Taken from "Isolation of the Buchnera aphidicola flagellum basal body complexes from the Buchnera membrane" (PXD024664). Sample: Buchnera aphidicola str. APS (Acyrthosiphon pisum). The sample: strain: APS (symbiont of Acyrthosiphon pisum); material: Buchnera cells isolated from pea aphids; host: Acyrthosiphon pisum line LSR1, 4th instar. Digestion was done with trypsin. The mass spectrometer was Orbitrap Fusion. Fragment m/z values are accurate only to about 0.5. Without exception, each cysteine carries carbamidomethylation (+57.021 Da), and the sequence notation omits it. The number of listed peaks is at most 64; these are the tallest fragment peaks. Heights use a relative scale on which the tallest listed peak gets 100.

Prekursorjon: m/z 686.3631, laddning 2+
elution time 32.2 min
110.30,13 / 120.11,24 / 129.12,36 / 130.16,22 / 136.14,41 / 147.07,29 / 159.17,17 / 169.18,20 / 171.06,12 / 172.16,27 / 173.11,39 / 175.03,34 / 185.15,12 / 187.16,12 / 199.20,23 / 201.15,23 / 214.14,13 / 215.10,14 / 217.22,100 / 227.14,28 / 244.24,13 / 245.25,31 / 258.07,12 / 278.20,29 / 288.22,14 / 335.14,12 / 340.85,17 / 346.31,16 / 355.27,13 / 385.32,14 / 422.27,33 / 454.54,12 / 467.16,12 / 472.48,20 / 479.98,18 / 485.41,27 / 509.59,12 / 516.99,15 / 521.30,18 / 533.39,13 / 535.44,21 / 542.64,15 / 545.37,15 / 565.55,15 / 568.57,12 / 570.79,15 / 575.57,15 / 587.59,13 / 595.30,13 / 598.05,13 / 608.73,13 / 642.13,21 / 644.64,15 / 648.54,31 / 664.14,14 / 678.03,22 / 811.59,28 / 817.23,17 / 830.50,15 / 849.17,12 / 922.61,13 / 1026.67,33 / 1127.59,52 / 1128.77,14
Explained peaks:
y4	422.27
y5 +L	535.44
y6 +L	648.54
y7 +Y	811.59
y9 +SQ	1026.67
y10 +T	1127.59
b2 +ML	245.25
b3 +T	346.31
y1-H2O	129.12
b2-H2O	227.14
a2	217.22
a5	533.39
y8-NH3 or a8	922.61
Y immonium	136.14
y10 isotope	1128.77
First choice: MLTSQYLLSTSK, 0.99
PTMs: none; Molecular formula: C60H102N14O20S; Calculated mass: 1370.7116 Da; Matched intensity: 37%; Backbone bonds with an ion: 6 of 11; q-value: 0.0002; Protein match: Proline--tRNA ligase (proS, P57333)